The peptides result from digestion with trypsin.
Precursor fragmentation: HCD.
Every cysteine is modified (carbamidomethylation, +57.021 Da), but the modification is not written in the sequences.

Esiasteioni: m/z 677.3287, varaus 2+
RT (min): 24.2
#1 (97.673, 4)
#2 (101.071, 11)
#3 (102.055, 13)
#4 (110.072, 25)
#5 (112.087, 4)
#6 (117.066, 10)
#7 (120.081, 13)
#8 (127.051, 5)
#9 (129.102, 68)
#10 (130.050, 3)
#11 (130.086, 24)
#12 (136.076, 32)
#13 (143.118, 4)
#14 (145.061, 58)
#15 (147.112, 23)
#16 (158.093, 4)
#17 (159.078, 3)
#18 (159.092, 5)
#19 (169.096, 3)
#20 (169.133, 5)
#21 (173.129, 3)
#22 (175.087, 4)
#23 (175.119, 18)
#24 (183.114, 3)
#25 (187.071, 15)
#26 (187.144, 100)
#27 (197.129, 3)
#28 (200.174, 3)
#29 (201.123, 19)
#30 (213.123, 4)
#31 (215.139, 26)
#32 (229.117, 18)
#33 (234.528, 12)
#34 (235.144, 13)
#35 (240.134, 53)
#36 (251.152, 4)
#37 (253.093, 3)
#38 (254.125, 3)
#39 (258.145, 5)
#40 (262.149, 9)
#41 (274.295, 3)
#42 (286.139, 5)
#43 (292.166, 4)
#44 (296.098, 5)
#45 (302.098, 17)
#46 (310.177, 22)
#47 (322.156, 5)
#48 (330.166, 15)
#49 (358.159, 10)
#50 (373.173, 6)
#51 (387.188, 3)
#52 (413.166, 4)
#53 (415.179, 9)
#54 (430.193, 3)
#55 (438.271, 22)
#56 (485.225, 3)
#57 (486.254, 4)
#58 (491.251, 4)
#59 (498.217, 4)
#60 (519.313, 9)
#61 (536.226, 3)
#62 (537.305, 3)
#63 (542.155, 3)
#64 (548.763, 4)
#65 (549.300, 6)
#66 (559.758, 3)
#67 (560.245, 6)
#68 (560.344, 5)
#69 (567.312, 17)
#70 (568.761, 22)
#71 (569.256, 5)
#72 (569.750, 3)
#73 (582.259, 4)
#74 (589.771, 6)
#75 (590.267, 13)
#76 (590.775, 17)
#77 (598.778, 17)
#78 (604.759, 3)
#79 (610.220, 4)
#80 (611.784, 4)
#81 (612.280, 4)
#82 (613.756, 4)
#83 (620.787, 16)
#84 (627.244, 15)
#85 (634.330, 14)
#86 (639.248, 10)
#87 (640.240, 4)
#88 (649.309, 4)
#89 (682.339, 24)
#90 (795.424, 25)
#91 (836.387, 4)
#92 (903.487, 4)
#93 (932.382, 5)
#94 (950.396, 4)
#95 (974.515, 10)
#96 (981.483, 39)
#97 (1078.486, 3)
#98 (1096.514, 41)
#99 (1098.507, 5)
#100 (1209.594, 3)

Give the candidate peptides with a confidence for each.
[Carbamyl]-TLDGELDEKYK (0.99)

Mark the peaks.
102.055 is imm. E, 117.066 is a1, 129.102 is y1-H2O, 130.086 is y1-NH3, 136.076 is imm. Y, 145.061 is b1, 147.112 is y1, 240.134 is b2-H2O, 258.145 is b2, 286.139 is LDG internal, 292.166 is y2-H2O, 302.098 is DGE internal, 310.177 is y2, 358.159 is ELD internal, 373.173 is b3, 415.179 is LDGE internal, 430.193 is b4, 438.271 is y3, 486.254 is LDEK internal, 491.251 is y8²⁺, 548.763 is y9²⁺, 549.300 is y4-H2O, 567.312 is y4, 682.339 is y5, 795.424 is y6, 981.483 is y8, 1096.514 is y9, 1209.594 is y10